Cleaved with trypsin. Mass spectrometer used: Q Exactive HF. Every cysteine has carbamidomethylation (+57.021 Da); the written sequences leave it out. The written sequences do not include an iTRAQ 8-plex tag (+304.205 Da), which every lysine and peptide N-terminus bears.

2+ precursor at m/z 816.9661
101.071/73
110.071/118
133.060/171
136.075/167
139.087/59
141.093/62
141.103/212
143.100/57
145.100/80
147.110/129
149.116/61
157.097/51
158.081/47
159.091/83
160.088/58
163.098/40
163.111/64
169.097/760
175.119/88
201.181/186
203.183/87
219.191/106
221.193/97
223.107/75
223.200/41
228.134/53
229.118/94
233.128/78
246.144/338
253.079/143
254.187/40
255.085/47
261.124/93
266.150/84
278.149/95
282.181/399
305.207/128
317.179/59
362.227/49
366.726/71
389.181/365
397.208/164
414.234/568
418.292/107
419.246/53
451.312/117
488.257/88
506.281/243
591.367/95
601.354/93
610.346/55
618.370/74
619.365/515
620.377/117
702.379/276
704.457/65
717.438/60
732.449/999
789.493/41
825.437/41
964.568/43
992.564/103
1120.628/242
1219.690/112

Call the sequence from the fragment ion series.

At charge 2+, a precursor m/z of 816.9661 gives a neutral mass of 1631.918 Da.

Here is the y series, read from the C-terminus and starting from water plus a proton (19.018):
y1 133.060: +114.042 = N
y2 246.144: +113.084 = L/I
y3 317.179: +71.035 = A
y4 414.234: +97.055 = P
Whole peptide (MH+) minus the last y ion: 1218.69 = residues left unassigned

b ions read from the N-terminal end; the starting point is a proton (1.007):
b1 362.227: +361.220 = G with the terminal +304.21
b2 419.246: +57.019 = G
b3 506.281: +87.035 = S
b4 619.365: +113.084 = L/I
b5 732.449: +113.084 = L/I
b7 992.564: +260.115 = a gap that fits L/I + M(+15.99), or P + Y (order open)
b8 1120.628: +128.064 = Q
b9 1219.690: +99.062 = V

Sequence with mass gaps: GGSLL[260.115]QVPALN. I and L are not distinguished.

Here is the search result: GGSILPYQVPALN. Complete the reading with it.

260.115 = PY (calculated 260.116)
Total: 1631.919 Da calculated, 1631.918 Da from the precursor.

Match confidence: high, 99%
Peak labels:
ion	m/z
Q immonium	101.071
y1	133.060
Y immonium	136.075
internal PA	169.097
y2-H2O	228.134
y2-NH3	229.118
internal PY-CO	233.128
y2	246.144
internal PY	261.124
internal PAL	282.181
y3	317.179
b1	362.227
internal PYQ	389.181
y4-NH3	397.208
y4	414.234
b2	419.246
b3	506.281
b4-H2O	601.354
b4	619.365
a5	704.457
b5	732.449
a7	964.568
b7	992.564
b8	1120.628
b9	1219.690